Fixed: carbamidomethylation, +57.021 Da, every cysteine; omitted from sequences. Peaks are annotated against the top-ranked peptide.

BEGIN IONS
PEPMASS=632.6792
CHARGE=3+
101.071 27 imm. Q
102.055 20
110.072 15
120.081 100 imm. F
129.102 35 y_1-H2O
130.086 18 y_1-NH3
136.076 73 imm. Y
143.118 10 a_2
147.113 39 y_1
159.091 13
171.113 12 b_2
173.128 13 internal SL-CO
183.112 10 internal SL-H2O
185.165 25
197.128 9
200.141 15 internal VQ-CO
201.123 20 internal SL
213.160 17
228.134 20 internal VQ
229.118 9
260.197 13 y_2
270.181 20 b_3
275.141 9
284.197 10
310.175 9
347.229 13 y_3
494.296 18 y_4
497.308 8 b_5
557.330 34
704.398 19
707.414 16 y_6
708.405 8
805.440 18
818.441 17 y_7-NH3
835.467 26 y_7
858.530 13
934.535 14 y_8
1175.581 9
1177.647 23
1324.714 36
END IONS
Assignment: IGVVQYSSQVQNVFSLK (confident)
Modified residues: none | Backbone bonds with an ion: 10 of 16 | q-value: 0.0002 | Source protein: Matrilin-4 isoform X1 (matn4, A0AC58JRA4) | Protein's organism: Danio rerio | Stretches of unproven order: I1-G2, V4-Q5, Y6-Q9, N12-V13

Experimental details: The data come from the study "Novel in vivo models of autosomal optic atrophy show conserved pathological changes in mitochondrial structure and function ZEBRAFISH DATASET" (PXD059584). Species of origin: Danio rerio. Sample conditions: material: larval heads. enzyme=trypsin. The peptides were measured on Q Exactive. The peak lists were processed by MaxQuant, which moves fragments of known charge to their 1+ m/z.